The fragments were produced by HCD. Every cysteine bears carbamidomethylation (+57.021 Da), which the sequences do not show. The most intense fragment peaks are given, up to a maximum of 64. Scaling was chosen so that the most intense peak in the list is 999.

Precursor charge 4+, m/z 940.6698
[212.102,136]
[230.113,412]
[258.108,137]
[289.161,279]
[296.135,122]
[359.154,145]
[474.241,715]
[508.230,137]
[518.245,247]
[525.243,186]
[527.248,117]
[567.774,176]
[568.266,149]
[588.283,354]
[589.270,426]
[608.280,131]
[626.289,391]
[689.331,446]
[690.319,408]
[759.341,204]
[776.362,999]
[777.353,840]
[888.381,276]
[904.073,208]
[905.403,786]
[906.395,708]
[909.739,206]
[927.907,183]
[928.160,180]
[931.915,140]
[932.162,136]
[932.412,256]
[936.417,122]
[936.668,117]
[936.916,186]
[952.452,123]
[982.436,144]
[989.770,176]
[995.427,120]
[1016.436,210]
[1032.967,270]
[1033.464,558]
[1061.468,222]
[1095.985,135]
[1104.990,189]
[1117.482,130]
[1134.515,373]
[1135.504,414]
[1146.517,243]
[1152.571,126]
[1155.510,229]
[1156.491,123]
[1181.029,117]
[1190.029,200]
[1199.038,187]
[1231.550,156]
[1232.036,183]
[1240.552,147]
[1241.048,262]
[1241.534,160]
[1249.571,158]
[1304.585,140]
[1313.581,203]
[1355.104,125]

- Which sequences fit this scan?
  GTHTQTPTQTVEQDSSHQTGSTSTQTQESTNGQNR
Match probability: 99%
Other possibilities: none

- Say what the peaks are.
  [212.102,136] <int. TQ-H2O>
[230.113,412] <int. TQ>
[258.108,137] <int. EQ>
[289.161,279] <y2>
[296.135,122] <b3>
[359.154,145] <int. TQE>
[474.241,715] <y4>
[508.230,137] <y9-H2O^2>
[518.245,247] <b10-H2O^2>
[525.243,186] <b5>
[527.248,117] <b10^2>
[567.774,176] <b11-H2O^2>
[568.266,149] <b11-NH3^2>
[588.283,354] <y5>
[589.270,426] <?>
[608.280,131] <b6-H2O>
[626.289,391] <b6>
[689.331,446] <y6>
[690.319,408] <?>
[759.341,204] <y7-NH3>
[776.362,999] <y7>
[777.353,840] <?>
[888.381,276] <y8-NH3>
[904.073,208] <?>
[905.403,786] <y8>
[906.395,708] <?>
[909.739,206] <b26^3>
[927.907,183] <?>
[928.160,180] <?>
[931.915,140] <?>
[932.162,136] <?>
[932.412,256] <?>
[936.417,122] <parent-NH3^4>
[936.668,117] <parent-NH3^4 isotope>
[936.916,186] <parent-NH3^4 2nd isotope>
[952.452,123] <b9>
[982.436,144] <b18^2>
[989.770,176] <?>
[995.427,120] <b28^3>
[1016.436,210] <y9-NH3>
[1032.967,270] <b19^2>
[1033.464,558] <y9>
[1061.468,222] <b20^2>
[1095.985,135] <b21-H2O^2>
[1104.990,189] <b21^2>
[1117.482,130] <y10-NH3>
[1134.515,373] <y10>
[1135.504,414] <?>
[1146.517,243] <b22-H2O^2>
[1152.571,126] <b11>
[1155.510,229] <b22^2>
[1156.491,123] <?>
[1181.029,117] <?>
[1190.029,200] <b23-H2O^2>
[1199.038,187] <b23^2>
[1231.550,156] <?>
[1232.036,183] <?>
[1240.552,147] <b24-H2O^2>
[1241.048,262] <b24-NH3^2>
[1241.534,160] <?>
[1249.571,158] <?>
[1304.585,140] <?>
[1313.581,203] <b25^2>
[1355.104,125] <b26-H2O^2>

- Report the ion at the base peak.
  m/z 776.362: y7, the last 7 residues (STNGQNR), charge 1+.